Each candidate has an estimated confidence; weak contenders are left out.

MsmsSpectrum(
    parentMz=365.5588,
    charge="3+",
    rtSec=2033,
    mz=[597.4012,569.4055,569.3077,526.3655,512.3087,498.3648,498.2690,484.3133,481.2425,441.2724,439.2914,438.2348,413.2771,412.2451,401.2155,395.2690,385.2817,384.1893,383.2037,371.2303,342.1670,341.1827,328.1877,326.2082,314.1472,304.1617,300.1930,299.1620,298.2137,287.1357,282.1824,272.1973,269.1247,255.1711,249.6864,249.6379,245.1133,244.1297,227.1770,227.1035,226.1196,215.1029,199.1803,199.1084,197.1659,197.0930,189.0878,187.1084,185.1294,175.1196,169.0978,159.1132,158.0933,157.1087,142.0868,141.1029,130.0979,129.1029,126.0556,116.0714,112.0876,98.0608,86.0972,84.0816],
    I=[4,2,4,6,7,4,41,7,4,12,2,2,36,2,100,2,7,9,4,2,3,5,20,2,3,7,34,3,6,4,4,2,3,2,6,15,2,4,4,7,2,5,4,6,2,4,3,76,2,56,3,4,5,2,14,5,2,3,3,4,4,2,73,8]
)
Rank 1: IK[+58.0055]IIAPPER - moderate, 70%; or another sequence or form - very weak, 30%
Peak identities:
* 86.0972 = immonium L/I
* 112.0876 = immonium R-NH3
* 141.1029 = internal AP-CO
* 142.0868 = b2-NH3++
* 157.1087 = y1-H2O
* 158.0933 = y1-NH3
* 169.0978 = internal AP
* 175.1196 = y1
* 185.1294 = internal IA
* 199.1084 = internal PE-CO
* 199.1803 = internal II-CO
* 227.1035 = internal PE
* 227.1770 = internal II
* 249.6379 = y4++
* 255.1711 = b4-NH3++
* 272.1973 = a2
* 282.1824 = b2-H2O
* 287.1357 = y2-NH3
* 298.2137 = internal IIA
* 300.1930 = b2
* 304.1617 = y2
* 383.2037 = y3-H2O
* 384.1893 = y3-NH3
* 385.2817 = a3
* 395.2690 = b3-H2O
* 401.2155 = y3
* 413.2771 = b3
* 481.2425 = y4-NH3
* 484.3133 = internal K[+58.0055]IIA
* 498.2690 = y4
* 498.3648 = a4
* 526.3655 = b4
* 569.3077 = y5
* 569.4055 = a5
* 597.4012 = b5

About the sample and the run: Derived from Homo sapiens. Sample conditions: material: primary hepatic stellate cells; treatment: recombinant His-tagged TSG-6; time: 2 h; extract: anti-His tag co-immunoprecipitation. Proteins were proteolysed with trypsin. The instrument in this experiment was Orbitrap Fusion; ions were fragmented by HCD.